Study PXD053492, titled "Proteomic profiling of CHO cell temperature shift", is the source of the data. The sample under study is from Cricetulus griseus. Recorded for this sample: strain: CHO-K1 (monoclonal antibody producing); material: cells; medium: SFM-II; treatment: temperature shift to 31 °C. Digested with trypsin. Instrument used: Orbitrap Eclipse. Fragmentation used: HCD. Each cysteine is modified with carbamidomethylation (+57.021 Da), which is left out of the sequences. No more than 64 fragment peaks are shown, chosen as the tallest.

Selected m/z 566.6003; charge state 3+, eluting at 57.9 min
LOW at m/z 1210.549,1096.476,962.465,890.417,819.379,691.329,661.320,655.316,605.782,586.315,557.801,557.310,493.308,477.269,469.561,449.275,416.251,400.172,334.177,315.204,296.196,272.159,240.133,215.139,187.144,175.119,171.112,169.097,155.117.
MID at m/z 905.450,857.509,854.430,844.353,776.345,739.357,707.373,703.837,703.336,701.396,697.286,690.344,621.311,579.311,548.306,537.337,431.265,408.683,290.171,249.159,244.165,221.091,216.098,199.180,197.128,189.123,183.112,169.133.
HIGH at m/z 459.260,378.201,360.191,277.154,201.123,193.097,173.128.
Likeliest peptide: TTGHGNEFFQYTAPK
Probability correct: 90%
Modifications: none | Calculated monoisotopic mass: 1696.7845 Da | Mass error: -3.2 ppm | Intensity explained: 13% | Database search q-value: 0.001 | Neutral mass: 1696.779 Da | Cleavage: one end was not made by the enzyme | Residues whose order the peaks leave open: T1-E7
Annotation: 244.165 (y2); 315.204 (y3); 416.251 (y4); 579.311 (y5); 707.373 (y6); 854.430 (y7); 697.286 (b7); 844.353 (b8); 776.345 (b14++); 690.344 (y6-NH3); 739.357 (y13-H2O++)